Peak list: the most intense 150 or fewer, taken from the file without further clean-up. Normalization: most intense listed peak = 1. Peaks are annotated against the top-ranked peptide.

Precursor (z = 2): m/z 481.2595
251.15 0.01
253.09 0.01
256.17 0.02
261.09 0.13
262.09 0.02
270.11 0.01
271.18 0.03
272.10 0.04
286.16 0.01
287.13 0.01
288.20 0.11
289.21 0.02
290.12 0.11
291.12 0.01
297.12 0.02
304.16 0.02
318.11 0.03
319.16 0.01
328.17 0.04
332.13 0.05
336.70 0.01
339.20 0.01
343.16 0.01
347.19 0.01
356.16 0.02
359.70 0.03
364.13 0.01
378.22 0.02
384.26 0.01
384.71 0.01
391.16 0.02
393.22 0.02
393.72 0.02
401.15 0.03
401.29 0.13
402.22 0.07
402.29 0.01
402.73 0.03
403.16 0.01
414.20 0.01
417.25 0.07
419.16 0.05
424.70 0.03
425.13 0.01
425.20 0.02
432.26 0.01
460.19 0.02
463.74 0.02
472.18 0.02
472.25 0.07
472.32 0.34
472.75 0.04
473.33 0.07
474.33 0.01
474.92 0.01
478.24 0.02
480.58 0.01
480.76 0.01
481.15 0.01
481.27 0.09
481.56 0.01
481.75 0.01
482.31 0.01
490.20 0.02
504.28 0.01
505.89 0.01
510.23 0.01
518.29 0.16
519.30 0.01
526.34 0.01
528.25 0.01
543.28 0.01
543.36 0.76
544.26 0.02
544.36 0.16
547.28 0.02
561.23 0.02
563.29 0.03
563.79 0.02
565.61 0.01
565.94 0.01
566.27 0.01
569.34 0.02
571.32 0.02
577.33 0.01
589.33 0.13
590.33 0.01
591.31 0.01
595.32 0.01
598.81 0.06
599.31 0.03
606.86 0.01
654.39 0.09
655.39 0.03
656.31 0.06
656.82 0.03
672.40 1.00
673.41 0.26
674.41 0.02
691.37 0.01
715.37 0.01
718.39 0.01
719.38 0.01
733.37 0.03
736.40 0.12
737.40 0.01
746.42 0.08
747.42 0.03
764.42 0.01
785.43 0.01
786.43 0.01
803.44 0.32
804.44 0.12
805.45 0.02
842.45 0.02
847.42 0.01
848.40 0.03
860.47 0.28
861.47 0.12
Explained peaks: [(288.20, "y2"), (401.29, "y3"), (472.32, "y4"), (543.36, "y5"), (672.40, "y6"), (336.70, "y6++"), (803.44, "y7"), (402.22, "y7++"), (860.47, "y8"), (290.12, "b3"), (419.16, "b4"), (490.20, "b5"), (561.23, "b6"), (271.18, "y2-NH3"), (384.26, "y3-NH3"), (526.34, "y5-NH3"), (654.39, "y6-H2O"), (785.43, "y7-H2O"), (393.22, "y7-H2O++"), (393.72, "y7-NH3++"), (842.45, "y8-H2O"), (272.10, "b3-H2O"), (401.15, "b4-H2O"), (472.18, "b5-H2O"), (656.31, "b7-H2O"), (391.16, "a4"), (472.25, "precursor-H2O++"), (256.17, "internal-AAI"), (261.09, "internal-ME"), (318.11, "internal-GME"), (332.13, "internal-MEA"), (403.16, "internal-MEAA"), (262.09, "internal-ME isotope"), (289.21, "y2 isotope"), (291.12, "b3 isotope"), (402.29, "y3 isotope"), (402.73, "y7++ isotope"), (472.75, "precursor-H2O++ isotope"), (473.33, "y4 isotope"), (474.33, "y4 2nd isotope"), (544.36, "y5 isotope"), (655.39, "y6-H2O isotope"), (673.41, "y6 isotope"), (674.41, "y6 2nd isotope"), (786.43, "y7-H2O isotope"), (804.44, "y7 isotope"), (805.45, "y7 2nd isotope"), (861.47, "y8 isotope")]
Interpretation: TGMEAAIIR (prob. 99%)
Mods: none
Intensity explained: 74%
Bond coverage: 7 of 8
Protein match: MotA/TolQ/ExbB proton channel family protein (MXAN_6483, Q1CYB8)
Protein's organism: Myxococcus xanthus

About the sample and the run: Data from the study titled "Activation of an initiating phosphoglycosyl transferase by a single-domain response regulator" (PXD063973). Sample origin: Myxococcus xanthus DK 1622. The digestion used trypsin. Spectra were acquired by HCD fragmentation; the instrument was Orbitrap Exploris 480.